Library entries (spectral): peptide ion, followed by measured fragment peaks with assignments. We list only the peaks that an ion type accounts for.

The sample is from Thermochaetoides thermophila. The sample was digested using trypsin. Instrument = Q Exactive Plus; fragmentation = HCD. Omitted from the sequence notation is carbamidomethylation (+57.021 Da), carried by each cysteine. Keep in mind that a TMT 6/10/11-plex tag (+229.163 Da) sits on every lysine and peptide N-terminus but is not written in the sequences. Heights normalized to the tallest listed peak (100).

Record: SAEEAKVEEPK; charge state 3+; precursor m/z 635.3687
473.328   100 y2 | 230.170   84 intact tag | 716.390   66 b9 2+ | 651.867   37 b8 2+
629.893   32 y7 2+ | 629.365   32 precursor-H2O 3+ | 537.812   28 b6 2+ | 731.412   23 y4
602.371   22 y3 | 587.346   22 b7 2+ | 646.323   20 b4 | 830.482   19 y5
794.453   16 y10 2+ | 317.202   14 b1 | 376.275   14 y1 | 330.129   14 internal-AEE
517.280   13 b3 | 694.414   13 y8 2+
Estimated confidence: 0.99